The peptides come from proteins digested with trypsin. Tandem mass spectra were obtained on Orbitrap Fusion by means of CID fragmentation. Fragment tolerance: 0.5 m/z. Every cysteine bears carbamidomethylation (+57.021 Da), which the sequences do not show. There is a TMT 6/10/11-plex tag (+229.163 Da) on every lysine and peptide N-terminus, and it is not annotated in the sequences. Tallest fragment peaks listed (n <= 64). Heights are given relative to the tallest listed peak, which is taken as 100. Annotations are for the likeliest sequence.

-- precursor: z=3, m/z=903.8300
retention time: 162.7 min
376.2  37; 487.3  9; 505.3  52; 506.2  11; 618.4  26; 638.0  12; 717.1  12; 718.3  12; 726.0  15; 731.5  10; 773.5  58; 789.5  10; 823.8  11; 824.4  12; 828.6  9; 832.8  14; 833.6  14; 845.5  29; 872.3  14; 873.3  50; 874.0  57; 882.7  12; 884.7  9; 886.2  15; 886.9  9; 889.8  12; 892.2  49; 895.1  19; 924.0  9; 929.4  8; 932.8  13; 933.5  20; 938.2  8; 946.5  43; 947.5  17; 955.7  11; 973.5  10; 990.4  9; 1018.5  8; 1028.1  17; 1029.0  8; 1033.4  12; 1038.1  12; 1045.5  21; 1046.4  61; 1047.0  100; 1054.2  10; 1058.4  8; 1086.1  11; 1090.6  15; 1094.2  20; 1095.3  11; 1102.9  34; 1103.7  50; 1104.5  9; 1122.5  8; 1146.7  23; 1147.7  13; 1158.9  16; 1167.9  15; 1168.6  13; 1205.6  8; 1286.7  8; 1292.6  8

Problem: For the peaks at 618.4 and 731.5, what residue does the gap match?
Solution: A difference of 113.1 is observed; it matches leucine or isoleucine (L/I), residue mass 113.1.

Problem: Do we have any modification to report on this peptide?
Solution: The answer is no.

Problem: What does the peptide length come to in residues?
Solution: It has 23 residues.

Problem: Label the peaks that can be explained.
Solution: 376.2 = y1+, 505.3 = y2+, 618.4 = y3+, 731.5 = y4+, 845.5 = y5+, 946.5 = y6+, 1045.5 = y7+, 1146.7 = y8+, 1033.4 = b9+, 1292.6 = b12+, 726.0 = b14++, 882.7 = b17++, 933.5 = b18++, 990.4 = b19++, 1046.4 = b20++, 1102.9 = b21++, 487.3 = y2-H2O+, 929.4 = y6-NH3+, 773.5 = b15-H2O++, 873.3 = b17-H2O++, 924.0 = b18-H2O++, 1094.2 = b21-H2O++, 1205.6 = b11+ or y22++, 506.2 = y2+ isotope, 947.5 = y6+ isotope, 1147.7 = y8+ isotope

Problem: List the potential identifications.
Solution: APSAGSDFAATSGTLTVTNLLEK (very strong, 99%)